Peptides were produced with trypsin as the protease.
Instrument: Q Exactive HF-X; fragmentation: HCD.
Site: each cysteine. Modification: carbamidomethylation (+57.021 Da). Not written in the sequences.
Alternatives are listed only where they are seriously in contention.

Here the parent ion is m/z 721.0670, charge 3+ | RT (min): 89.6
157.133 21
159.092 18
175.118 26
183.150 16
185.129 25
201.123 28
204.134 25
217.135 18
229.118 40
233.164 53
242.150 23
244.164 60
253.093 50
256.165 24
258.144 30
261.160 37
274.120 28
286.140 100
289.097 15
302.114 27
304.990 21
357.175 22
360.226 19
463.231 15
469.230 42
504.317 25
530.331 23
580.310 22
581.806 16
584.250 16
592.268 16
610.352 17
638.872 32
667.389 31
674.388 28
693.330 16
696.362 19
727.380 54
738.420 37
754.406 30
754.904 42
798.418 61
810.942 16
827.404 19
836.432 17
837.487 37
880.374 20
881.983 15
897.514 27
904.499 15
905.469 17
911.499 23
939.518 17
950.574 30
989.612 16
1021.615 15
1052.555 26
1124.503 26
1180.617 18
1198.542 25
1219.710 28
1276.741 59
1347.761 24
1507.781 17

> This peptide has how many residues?
It contains 23 residues.

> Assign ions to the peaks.
m/z 204.134: y2 +GK
m/z 360.226: y4 +GV
m/z 530.331: y6 +GI
m/z 667.389: y7 +H
m/z 738.420: y8 +A
m/z 837.487: y9 +V
m/z 950.574: y10 +L
m/z 1021.615: y11 +A
m/z 1219.710: y13 +PT
m/z 610.352: y13^2
m/z 1276.741: y14 +G
m/z 638.872: y14^2
m/z 1347.761: y15 +A
m/z 674.388: y15^2
m/z 1507.781: y16 +C
m/z 754.406: y16^2
m/z 810.942: y17^2 +I
m/z 881.983: y19^2 +AA
m/z 286.140: b3 +DGI
m/z 258.144: a3
m/z 256.165: IAA internal
m/z 289.097: CAG internal
m/z 754.904: y16^2 iso1

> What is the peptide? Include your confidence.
{"DGIIAAICAGPTALVAHGIGVGK": "98%"}

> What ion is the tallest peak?
m/z 286.140 is assigned as b3, that is, the first 3 residues (DGI), charge 1+.

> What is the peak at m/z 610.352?
At m/z 610.352: y13^2, corresponding to the last 13 residues (PTALVAHGIGVGK), charge 2+.

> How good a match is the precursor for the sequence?
The calculated value is m/z 721.0648, and the resulting error is +3.1 ppm.

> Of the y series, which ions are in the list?
y2, y4, y6, y7, y8, y9, y10, y11, y13, y14, y15, y16, y17 and y19.